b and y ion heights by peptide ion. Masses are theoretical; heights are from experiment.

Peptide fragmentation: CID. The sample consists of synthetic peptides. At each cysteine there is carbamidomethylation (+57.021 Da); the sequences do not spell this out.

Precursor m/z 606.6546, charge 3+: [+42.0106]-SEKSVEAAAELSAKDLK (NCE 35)
<pre>
260.197	16 y2
375.224	1 y3
387.187	1 b3
387.740	2 y7 2+
422.706	2 b8 2+
458.225	2 b9 2+
487.779	1 y9 2+
522.746	1 b10 2+
558.817	1 y11 2+
574.356	3 y5
622.804	1 b12 2+
661.388	8 y6
672.872	1 y13 2+
702.330	2 b6
716.388	9 y14 2+
773.368	3 b7
774.472	5 y7
780.436	100 y15 2+
836.425	1 b16 2+
844.405	3 b8
903.515	2 y8
915.442	2 b9
974.552	1 y9
1044.484	3 b10
1045.589	1 y10
</pre>

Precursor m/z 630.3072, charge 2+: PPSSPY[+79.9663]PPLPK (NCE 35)
<pre>
195.113	1 b2
244.166	44 y2
276.181	2 y5 2+
282.145	2 b3
357.250	2 y3
369.177	15 b4
446.222	11 y7 2+
466.230	1 b5
489.738	3 y8 2+
533.254	2 y9 2+
551.355	10 y5
581.781	16 y10 2+
709.259	10 b6
806.312	1 b7
891.438	27 y7
903.365	2 b8
978.470	4 y8
1016.449	100 b9
1065.502	4 y9
1113.502	2 b10
1162.554	2 y10
</pre>

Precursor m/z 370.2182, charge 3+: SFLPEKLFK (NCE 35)
<pre>
147.113	1 y1
235.108	21 b2
348.192	4 b3
351.695	6 b6 2+
381.231	29 y6 2+
407.265	4 y3
437.773	100 y7 2+
481.771	2 b8 2+
511.308	15 y8 2+
761.456	2 y6
</pre>

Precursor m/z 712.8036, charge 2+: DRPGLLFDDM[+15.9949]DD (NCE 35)
<pre>
249.072	4 y2
272.135	21 b2
369.188	1 b3
396.107	7 y3
400.227	2 b7 2+
426.210	5 b4
457.740	5 b8 2+
511.134	12 y4
515.254	4 b9 2+
539.294	42 b5
588.771	16 b10 2+
626.161	32 y5
646.285	100 b11 2+
652.378	42 b6
655.290	21 y11 2+
773.229	35 y6
799.446	38 b7
886.313	26 y7
914.473	16 b8
999.398	2 y8
1029.500	13 b9
1153.472	54 y10
1176.535	9 b10
</pre>

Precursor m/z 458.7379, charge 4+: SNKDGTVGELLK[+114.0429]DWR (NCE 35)
<pre>
175.119	3 y1
202.082	3 b2
251.616	1 b5 2+
302.140	5 b6 2+
315.515	1 y6 3+
330.177	4 b3
351.674	6 b7 2+
358.529	4 y7 3+
359.685	18 y4 2+
361.198	24 y2
377.537	7 y8 3+
380.185	2 b8 2+
410.559	17 y9 3+
416.227	8 y5 2+
444.707	12 b9 2+
445.204	7 b4
452.909	3 b12 3+
472.769	14 y6 2+
476.225	15 y3
491.251	5 b13 3+
501.249	11 b10 2+
502.226	3 b5
537.291	6 y7 2+
544.290	20 y13 3+
553.278	3 b14 3+
557.791	9 b11 2+
565.801	100 y8 2+
582.304	6 y14 3+
603.273	10 b6
615.336	27 y9 2+
702.342	2 b7
718.363	6 y4
831.447	1 y5
</pre>

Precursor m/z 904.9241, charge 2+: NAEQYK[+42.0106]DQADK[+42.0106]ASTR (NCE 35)
<pre>
276.167	5 y2
315.130	10 b3
363.199	41 y3
434.236	51 y4
443.188	11 b4
459.736	1 y8 2+
604.341	44 y5
606.252	18 b5
683.833	4 y11 2+
688.310	3 b11 2+
719.368	64 y6
747.863	23 y12 2+
776.357	29 b6
790.405	47 y7
812.384	16 y13 2+
847.903	8 y14 2+
891.384	28 b7
918.464	41 y8
1019.443	20 b8
1033.491	100 y9
1090.480	33 b9
1203.596	58 y10
1205.507	28 b10
1366.660	52 y11
1375.612	44 b11
1446.650	52 b12
1494.718	12 y12
1533.682	14 b13
1623.761	1 y13
1634.729	3 b14
</pre>

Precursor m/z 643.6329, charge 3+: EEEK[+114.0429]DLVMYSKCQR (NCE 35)
<pre>
232.108	3 y3 2+
259.092	3 b2
296.155	6 y4 2+
303.178	4 y2
315.640	1 b4 2+
339.671	27 y5 2+
373.154	2 b5 2+
388.135	1 b3
421.203	45 y6 2+
429.696	1 b6 2+
463.208	52 y3
479.230	2 b7 2+
486.723	94 y7 2+
536.257	66 y8 2+
544.750	1 b8 2+
591.303	20 y4
592.799	83 y9 2+
626.282	44 b9 2+
630.273	2 b4
650.313	100 y10 2+
669.798	3 b10 2+
678.335	46 y5
745.300	4 b5
771.382	74 y11 2+
813.861	3 b12 2+
835.903	54 y12 2+
841.398	45 y6
858.384	2 b6
957.452	3 b7
972.439	22 y7
1071.507	12 y8
1088.493	1 b8
1184.591	1 y9
</pre>